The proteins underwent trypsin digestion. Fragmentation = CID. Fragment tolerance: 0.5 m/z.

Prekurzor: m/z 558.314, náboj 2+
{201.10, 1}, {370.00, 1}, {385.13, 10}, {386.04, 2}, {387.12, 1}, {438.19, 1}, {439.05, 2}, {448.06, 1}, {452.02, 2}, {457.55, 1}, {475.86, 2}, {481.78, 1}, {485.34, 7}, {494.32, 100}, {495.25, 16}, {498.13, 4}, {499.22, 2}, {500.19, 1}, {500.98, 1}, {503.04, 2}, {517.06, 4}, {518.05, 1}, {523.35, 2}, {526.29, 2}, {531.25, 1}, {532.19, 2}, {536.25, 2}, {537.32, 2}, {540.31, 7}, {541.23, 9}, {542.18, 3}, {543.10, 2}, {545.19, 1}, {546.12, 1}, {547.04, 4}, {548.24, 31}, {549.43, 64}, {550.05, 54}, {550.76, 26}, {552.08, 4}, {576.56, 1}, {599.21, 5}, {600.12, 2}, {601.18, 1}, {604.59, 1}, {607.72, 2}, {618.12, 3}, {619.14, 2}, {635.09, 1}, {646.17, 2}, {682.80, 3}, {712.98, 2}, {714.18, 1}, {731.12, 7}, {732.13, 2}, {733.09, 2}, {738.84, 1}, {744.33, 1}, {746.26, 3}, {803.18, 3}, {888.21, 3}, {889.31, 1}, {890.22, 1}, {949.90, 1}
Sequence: GAPSGFTLPIR, almost certain
Bonds covered: 6 of 10
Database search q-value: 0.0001
Stretches of unproven order: G1-A2, P3-S4, P9-R11
Ions assigned: 494.32: y9 2+, 549.43: precursor-H2O 2+, 550.05: precursor-NH3 2+, 385.13: y3, 731.12: b8, 599.21: y5, 498.13: y4, 517.06: b6, 746.26: y6, 618.12: b7, 803.18: y7, 386.04: y3 M+1, 732.13: b8 M+1, 499.22: y4 M+1, 518.05: b6 M+1